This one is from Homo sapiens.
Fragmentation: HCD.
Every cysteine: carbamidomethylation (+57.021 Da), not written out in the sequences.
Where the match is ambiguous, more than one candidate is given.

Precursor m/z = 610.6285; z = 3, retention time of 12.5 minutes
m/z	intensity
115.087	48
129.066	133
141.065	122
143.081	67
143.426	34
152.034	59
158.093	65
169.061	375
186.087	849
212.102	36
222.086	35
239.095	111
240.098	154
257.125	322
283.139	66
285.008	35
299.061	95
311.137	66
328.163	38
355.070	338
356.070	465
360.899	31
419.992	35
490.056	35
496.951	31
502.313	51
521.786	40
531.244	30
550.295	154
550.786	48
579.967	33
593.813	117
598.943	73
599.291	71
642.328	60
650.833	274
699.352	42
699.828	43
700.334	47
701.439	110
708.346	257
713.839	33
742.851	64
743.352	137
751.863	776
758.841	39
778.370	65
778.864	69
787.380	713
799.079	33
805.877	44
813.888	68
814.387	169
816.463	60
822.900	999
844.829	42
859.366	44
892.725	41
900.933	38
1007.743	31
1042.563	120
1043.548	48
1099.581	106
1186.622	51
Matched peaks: y4 at 502.31, y6 at 701.44, y7 at 816.46, y9 at 1042.56, y9++ at 521.79, y10 at 1099.58, y10++ at 550.30, y11 at 1186.62, y11++ at 593.81, y12++ at 650.83, y13++ at 708.35, y14++ at 751.86, y15++ at 787.38, y16++ at 822.90, b2 at 186.09, b3 at 257.13, b4 at 328.16, y12-NH3++ at 642.33, y13-NH3++ at 699.83, y14-NH3++ at 743.35, y15-H2O++ at 778.37, y15-NH3++ at 778.86, y16-H2O++ at 813.89, y16-NH3++ at 814.39, b2-NH3 at 169.06, b3-NH3 at 240.10, b4-NH3 at 311.14, a2 at 158.09, int. AA-CO at 115.09, int. AA at 143.08, y13-NH3++ iso1 at 700.33
Proposed peptides: {"GQAASDNSGPEDAKRQAK": "99%"}
Precursor error: -1.5 ppm
Explained intensity: 73%
Bonds covered: 11 of 17
Measured neutral mass: 1828.864 Da